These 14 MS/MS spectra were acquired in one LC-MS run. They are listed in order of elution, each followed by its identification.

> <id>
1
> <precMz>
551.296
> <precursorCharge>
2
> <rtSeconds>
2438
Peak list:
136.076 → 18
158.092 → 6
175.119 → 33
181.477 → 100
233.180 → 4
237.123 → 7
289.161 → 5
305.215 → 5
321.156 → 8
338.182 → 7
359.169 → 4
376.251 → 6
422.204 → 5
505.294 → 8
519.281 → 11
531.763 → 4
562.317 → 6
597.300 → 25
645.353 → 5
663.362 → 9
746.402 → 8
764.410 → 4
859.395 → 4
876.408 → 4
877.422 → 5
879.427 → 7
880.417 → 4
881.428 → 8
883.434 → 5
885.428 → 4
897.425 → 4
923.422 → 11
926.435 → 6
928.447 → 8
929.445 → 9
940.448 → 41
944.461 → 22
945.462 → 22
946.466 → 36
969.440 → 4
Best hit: (+304.21)-AEGTTYR
Conf.: 99%
Not ruled out: none close
Fragment ions: {"136.076": "immonium Y", "158.092": "y1-NH3", "175.119": "y1", "305.215": "intact tag", "321.156": "y2-NH3", "338.182": "y2", "376.251": "b1", "422.204": "y3-NH3", "505.294": "b2", "562.317": "b3", "597.300": "y5", "645.353": "b4-H2O", "663.362": "b4", "746.402": "b5-H2O", "764.410": "b5"}

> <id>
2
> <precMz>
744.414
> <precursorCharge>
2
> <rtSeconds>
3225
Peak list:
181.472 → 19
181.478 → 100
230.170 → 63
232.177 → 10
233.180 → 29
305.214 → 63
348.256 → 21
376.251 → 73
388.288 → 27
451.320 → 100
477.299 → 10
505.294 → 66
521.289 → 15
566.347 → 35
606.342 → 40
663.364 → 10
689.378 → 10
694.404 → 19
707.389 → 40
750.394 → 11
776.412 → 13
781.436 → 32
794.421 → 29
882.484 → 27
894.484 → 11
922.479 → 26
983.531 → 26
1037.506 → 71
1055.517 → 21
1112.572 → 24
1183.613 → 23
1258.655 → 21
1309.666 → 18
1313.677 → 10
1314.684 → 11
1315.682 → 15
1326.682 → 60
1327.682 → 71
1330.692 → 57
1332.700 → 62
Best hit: (+304.21)-AETTSQDK(+304.21)
Conf.: 99%
Not ruled out: none close
Fragment ions: {"305.214": "intact tag", "348.256": "a1", "376.251": "b1", "451.320": "y1", "477.299": "a2", "505.294": "b2", "566.347": "y2", "606.342": "b3", "689.378": "b4-H2O", "694.404": "y3", "707.389": "b4", "776.412": "b5-H2O", "781.436": "y4", "794.421": "b5", "882.484": "y5", "894.484": "a6", "922.479": "b6", "983.531": "y6", "1037.506": "b7", "1112.572": "y7"}

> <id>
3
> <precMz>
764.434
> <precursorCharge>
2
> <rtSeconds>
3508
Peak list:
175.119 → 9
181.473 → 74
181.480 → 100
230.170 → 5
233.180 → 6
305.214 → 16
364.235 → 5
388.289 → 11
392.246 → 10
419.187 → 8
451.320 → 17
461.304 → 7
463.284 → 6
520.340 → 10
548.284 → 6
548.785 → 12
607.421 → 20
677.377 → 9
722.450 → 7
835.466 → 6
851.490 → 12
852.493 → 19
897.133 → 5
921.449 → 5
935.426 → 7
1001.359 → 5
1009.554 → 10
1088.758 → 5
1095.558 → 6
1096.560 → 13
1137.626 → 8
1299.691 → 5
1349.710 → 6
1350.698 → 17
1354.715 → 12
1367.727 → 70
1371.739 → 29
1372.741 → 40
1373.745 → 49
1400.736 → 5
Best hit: (+304.21)-SAVDEDRK(+304.21)
Conf.: 90%
Not ruled out: none close
Fragment ions: {"305.214": "intact tag", "392.246": "b1", "451.320": "y1", "463.284": "b2", "607.421": "y2", "677.377": "b4", "722.450": "y3", "851.490": "y4", "921.449": "b6"}

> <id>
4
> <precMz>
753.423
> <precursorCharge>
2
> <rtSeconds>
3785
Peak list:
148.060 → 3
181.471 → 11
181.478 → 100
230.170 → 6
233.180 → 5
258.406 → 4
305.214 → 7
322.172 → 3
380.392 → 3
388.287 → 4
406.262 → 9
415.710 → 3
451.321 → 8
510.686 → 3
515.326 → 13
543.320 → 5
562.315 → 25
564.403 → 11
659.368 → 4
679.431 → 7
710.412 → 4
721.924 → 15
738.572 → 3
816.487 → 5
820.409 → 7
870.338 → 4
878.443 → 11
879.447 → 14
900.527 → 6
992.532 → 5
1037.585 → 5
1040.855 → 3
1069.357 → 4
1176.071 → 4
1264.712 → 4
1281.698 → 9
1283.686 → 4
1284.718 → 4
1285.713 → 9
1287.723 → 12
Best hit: (+304.21)-THM(+15.99)HDLK(+304.21)
Conf.: 99%
Not ruled out: none close
Fragment ions: {"305.214": "intact tag", "406.262": "b1", "451.321": "y1", "515.326": "a2", "543.320": "b2", "564.403": "y2", "679.431": "y3", "816.487": "y4", "878.443": "b5-CH4SO"}

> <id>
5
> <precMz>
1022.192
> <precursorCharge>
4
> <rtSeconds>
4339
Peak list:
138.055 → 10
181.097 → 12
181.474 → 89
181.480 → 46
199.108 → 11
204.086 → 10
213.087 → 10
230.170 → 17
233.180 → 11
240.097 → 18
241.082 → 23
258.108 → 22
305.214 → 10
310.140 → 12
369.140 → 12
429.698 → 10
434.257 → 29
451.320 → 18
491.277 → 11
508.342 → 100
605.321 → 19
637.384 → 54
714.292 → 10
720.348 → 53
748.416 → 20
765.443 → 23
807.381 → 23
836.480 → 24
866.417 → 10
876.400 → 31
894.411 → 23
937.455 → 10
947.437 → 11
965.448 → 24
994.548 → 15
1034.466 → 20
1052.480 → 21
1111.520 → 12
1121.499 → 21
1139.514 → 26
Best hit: (+304.21)-EGGGDSSASSPTEEEQEQGEM(+15.99)SAC(+57.02)SDEGTAQEGK(+304.21)
Conf.: 90%
Not ruled out: none close
Fragment ions: {"181.097": "internal-PT-H2O", "199.108": "internal-PT", "240.097": "internal-EQ-H2O", "258.108": "internal-EQ", "305.214": "intact tag", "434.257": "b1", "451.320": "y1", "491.277": "b2", "508.342": "y2", "605.321": "b4", "637.384": "y3", "714.292": "internal-PTEEEQ", "720.348": "b5", "748.416": "y4-NH3", "765.443": "y4", "807.381": "b6", "836.480": "y5", "866.417": "a7", "876.400": "b7-H2O", "894.411": "b7", "937.455": "a8", "947.437": "b8-H2O", "965.448": "b8", "994.548": "y7", "1034.466": "b9-H2O", "1052.480": "b9", "1111.520": "a10", "1121.499": "b10-H2O", "1139.514": "b10"}

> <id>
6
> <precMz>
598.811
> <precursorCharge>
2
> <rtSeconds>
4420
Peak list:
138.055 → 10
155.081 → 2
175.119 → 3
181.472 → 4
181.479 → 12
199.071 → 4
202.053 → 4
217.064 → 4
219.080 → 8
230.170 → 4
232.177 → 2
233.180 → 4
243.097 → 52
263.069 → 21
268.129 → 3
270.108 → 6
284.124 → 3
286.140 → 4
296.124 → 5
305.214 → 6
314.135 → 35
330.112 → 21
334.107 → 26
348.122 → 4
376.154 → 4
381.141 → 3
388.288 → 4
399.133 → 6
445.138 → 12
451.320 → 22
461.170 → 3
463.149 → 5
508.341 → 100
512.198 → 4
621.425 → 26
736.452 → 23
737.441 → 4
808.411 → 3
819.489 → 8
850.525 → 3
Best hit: (+42.01)-AEAM(+15.99)DLGK(+304.21)
Conf.: 99%
Not ruled out: none close
Fragment ions: {"219.080": "internal-AM(+15.99)", "243.097": "b2", "263.069": "internal-M(+15.99)D", "286.140": "a3", "296.124": "b3-H2O", "305.214": "intact tag", "314.135": "b3", "330.112": "internal-EAM(+15.99)-H2O", "334.107": "internal-AM(+15.99)D", "348.122": "internal-EAM(+15.99)", "376.154": "internal-M(+15.99)DL", "451.320": "y1", "461.170": "b4", "463.149": "internal-EAM(+15.99)D", "508.341": "y2", "512.198": "b5-CH4SO", "621.425": "y3", "736.452": "y4", "819.489": "y5-CH4SO"}

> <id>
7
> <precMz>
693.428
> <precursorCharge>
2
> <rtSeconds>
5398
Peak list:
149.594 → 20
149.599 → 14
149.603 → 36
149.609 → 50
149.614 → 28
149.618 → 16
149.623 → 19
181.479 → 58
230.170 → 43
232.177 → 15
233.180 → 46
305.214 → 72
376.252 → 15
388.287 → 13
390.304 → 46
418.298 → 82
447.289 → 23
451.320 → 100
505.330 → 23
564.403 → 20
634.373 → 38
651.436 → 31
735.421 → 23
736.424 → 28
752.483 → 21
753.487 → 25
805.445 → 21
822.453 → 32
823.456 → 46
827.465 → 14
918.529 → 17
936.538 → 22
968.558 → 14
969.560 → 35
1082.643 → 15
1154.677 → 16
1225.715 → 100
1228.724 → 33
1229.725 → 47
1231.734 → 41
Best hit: (+304.21)-LSETSIK(+304.21)
Conf.: 99%
Not ruled out: none close
Fragment ions: {"305.214": "intact tag", "390.304": "a1", "418.298": "b1", "451.320": "y1", "505.330": "b2", "564.403": "y2", "634.373": "b3", "651.436": "y3", "735.421": "b4", "752.483": "y4", "822.453": "b5", "968.558": "y6"}

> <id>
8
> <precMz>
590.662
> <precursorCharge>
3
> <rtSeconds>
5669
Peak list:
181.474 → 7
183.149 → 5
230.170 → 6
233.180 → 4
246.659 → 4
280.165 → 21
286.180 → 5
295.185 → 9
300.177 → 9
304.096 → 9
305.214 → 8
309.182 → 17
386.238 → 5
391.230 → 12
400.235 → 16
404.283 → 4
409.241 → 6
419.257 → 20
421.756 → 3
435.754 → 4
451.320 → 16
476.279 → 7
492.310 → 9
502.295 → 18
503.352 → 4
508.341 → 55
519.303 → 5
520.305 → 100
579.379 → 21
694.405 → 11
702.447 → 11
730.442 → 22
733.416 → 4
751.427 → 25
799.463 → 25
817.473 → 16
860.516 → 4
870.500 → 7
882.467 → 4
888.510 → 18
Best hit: (+304.21)-NTPISAMGDAGK(+304.21)
Conf.: 99%
Not ruled out: none close
Fragment ions: {"304.096": "internal-MGD", "305.214": "intact tag", "419.257": "b1", "451.320": "y1", "492.310": "a2", "502.295": "b2-H2O", "508.341": "y2", "520.305": "b2", "579.379": "y3", "694.405": "y4", "702.447": "a4", "730.442": "b4", "733.416": "y5-H2O", "751.427": "y5", "799.463": "b5-H2O", "817.473": "b5", "860.516": "a6", "870.500": "b6-H2O", "882.467": "y6", "888.510": "b6"}

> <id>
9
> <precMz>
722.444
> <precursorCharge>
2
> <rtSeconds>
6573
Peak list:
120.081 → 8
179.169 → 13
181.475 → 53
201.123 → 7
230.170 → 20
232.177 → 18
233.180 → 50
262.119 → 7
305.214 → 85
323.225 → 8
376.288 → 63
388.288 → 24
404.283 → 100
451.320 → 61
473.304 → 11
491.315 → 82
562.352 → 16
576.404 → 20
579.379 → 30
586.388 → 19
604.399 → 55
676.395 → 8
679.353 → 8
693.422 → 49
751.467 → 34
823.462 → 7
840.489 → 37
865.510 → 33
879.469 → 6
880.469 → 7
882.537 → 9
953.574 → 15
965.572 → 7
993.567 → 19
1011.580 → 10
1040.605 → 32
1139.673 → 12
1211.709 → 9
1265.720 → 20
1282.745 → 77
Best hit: (+304.21)-VSLFNQK(+304.21)
Conf.: 99%
Not ruled out: none close
Fragment ions: {"120.081": "immonium F", "201.123": "internal-SL", "262.119": "internal-FN", "305.214": "intact tag", "376.288": "a1", "404.283": "b1", "451.320": "y1", "473.304": "b2-H2O", "491.315": "b2", "562.352": "y2-NH3", "576.404": "a3", "579.379": "y2", "586.388": "b3-H2O", "604.399": "b3", "676.395": "y3-NH3", "693.422": "y3", "751.467": "b4", "823.462": "y4-NH3", "840.489": "y4", "865.510": "b5", "953.574": "y5", "965.572": "a6", "993.567": "b6", "1040.605": "y6"}

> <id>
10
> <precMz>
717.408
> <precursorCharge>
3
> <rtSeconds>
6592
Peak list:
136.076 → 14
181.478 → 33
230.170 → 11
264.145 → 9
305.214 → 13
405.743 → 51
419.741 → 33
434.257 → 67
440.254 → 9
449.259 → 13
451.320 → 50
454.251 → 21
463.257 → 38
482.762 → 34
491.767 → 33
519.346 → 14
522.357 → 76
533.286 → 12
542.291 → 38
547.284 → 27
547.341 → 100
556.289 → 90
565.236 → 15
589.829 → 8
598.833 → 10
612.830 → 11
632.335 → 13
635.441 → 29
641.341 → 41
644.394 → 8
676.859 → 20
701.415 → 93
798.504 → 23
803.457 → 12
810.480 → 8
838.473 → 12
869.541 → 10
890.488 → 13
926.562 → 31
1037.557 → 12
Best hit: (+304.21)-EIPGHSGEIGAYIAK(+304.21)
Conf.: 99%
Not ruled out: none close
Fragment ions: {"136.076": "immonium Y", "305.214": "intact tag", "419.741": "b5²⁺", "434.257": "b1", "451.320": "y1", "454.251": "b6-H2O²⁺", "463.257": "b6²⁺", "482.762": "b7-H2O²⁺", "491.767": "b7²⁺", "519.346": "a2", "522.357": "y2", "547.284": "b8-H2O²⁺", "547.341": "b2", "556.289": "b8²⁺", "565.236": "internal-PGHSGE", "612.830": "b9²⁺", "632.335": "b10-H2O²⁺", "635.441": "y3", "641.341": "b10²⁺", "644.394": "b3", "676.859": "b11²⁺", "701.415": "b4", "798.504": "y4", "810.480": "a5", "838.473": "b5", "869.541": "y5", "926.562": "y6"}

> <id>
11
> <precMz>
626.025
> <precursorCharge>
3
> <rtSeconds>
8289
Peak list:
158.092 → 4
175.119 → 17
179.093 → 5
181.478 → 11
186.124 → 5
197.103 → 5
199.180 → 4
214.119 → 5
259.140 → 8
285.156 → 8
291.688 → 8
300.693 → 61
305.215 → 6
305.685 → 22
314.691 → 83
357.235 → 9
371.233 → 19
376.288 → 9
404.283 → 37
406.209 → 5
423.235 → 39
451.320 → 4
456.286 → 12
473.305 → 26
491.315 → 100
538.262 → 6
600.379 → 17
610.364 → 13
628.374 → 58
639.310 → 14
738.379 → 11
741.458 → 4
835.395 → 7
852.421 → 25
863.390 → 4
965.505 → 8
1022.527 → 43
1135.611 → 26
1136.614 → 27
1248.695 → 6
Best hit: (+304.21)-VSHLLGINVTDFTR
Conf.: 99%
Not ruled out: none close
Fragment ions: {"158.092": "y1-NH3", "175.119": "y1", "186.124": "internal-NV-CO", "214.119": "internal-NV", "259.140": "y2-NH3", "285.156": "internal-GIN", "305.215": "intact tag", "305.685": "b3-H2O²⁺", "314.691": "b3²⁺", "371.233": "b4²⁺", "376.288": "a1", "404.283": "b1", "406.209": "y3-NH3", "423.235": "y3", "456.286": "b6²⁺", "473.305": "b2-H2O", "491.315": "b2", "538.262": "y4", "600.379": "a3", "610.364": "b3-H2O", "628.374": "b3", "639.310": "y5", "738.379": "y6", "741.458": "b4", "835.395": "y7-NH3", "852.421": "y7", "965.505": "y8", "1022.527": "y9", "1135.611": "y10", "1136.614": "y10 isotope", "1248.695": "y11"}

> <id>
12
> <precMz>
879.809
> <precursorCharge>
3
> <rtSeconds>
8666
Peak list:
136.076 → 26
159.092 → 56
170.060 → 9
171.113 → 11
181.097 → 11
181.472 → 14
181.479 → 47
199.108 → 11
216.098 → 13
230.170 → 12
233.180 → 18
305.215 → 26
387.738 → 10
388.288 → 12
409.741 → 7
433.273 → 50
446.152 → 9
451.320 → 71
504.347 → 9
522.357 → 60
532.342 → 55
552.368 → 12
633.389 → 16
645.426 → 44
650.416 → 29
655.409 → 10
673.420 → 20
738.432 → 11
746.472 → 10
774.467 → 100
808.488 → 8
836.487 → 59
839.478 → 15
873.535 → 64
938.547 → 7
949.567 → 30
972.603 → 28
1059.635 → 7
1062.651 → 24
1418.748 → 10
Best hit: (+304.21)-QVLEVVSQDDPTWWQAK(+304.21)
Conf.: 99%
Not ruled out: none close
Fragment ions: {"159.092": "immonium W", "171.113": "internal-PT-CO", "181.097": "internal-PT-H2O", "199.108": "internal-PT", "216.098": "internal-SQ", "305.215": "intact tag", "433.273": "b1", "446.152": "internal-SQDD", "451.320": "y1", "504.347": "a2", "522.357": "y2", "532.342": "b2", "633.389": "y3-NH3", "645.426": "b3", "650.416": "y3", "746.472": "a4", "774.467": "b4", "873.535": "b5", "972.603": "b6", "1059.635": "b7"}

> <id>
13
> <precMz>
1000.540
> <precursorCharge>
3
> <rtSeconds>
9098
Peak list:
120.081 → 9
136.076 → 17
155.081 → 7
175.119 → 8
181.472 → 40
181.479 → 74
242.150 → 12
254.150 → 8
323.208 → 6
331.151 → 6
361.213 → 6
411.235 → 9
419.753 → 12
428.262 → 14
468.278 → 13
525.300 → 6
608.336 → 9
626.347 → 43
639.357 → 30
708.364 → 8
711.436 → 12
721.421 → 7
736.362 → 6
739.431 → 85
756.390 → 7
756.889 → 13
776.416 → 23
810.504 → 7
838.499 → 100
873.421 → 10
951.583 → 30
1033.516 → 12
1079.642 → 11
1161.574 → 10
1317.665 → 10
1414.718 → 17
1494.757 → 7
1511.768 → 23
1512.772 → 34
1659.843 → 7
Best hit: (+304.21)-YGTIVIQYVFPPGVQGAEHPNPGVR
Conf.: 99%
Not ruled out: none close
Fragment ions: {"120.081": "immonium F", "136.076": "immonium Y", "155.081": "internal-PG", "175.119": "y1", "242.150": "internal-IQ", "254.150": "internal-PGV", "411.235": "y4-NH3", "428.262": "y4", "468.278": "b1", "525.300": "b2", "608.336": "b3-H2O", "626.347": "b3", "639.357": "y6", "711.436": "a4", "721.421": "b4-H2O", "739.431": "b4", "756.390": "y15²⁺", "776.416": "y7", "810.504": "a5", "838.499": "b5", "951.583": "b6", "1033.516": "y10", "1079.642": "b7", "1161.574": "y11", "1317.665": "y13", "1414.718": "y14", "1494.757": "y15-NH3", "1511.768": "y15", "1512.772": "y15 isotope"}

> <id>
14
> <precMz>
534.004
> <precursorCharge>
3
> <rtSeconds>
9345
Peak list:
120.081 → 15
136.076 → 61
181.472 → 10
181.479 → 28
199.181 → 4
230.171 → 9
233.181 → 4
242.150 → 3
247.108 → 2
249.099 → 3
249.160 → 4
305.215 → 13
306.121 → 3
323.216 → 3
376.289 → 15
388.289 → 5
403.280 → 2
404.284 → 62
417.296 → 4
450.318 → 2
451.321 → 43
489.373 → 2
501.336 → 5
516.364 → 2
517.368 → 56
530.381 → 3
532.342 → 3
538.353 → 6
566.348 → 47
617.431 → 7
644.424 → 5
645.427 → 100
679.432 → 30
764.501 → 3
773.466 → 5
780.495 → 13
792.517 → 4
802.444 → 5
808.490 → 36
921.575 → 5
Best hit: (+304.21)-VIQYLLDK(+304.21)
Conf.: 99%
Not ruled out: none close
Fragment ions: {"136.076": "immonium Y", "242.150": "internal-IQ", "305.215": "intact tag", "376.289": "a1", "404.284": "b1", "451.321": "y1", "489.373": "a2", "517.368": "b2", "566.348": "y2", "617.431": "a3", "645.427": "b3", "679.432": "y3", "780.495": "a4", "792.517": "y4", "808.490": "b4", "921.575": "b5"}

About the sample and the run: Organisms in this study: Homo sapiens and Mus musculus. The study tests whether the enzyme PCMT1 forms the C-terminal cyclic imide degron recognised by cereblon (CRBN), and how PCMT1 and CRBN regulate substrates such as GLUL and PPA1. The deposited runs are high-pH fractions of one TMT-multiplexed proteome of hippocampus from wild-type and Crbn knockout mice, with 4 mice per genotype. Experimental condition: run type: fraction series; material: hippocampus; tmt channels: wild type and Crbn knockout mice (4 each); fraction: 10. Digestion enzyme: trypsin. Spectra were acquired by HCD fragmentation; the instrument was Orbitrap Eclipse.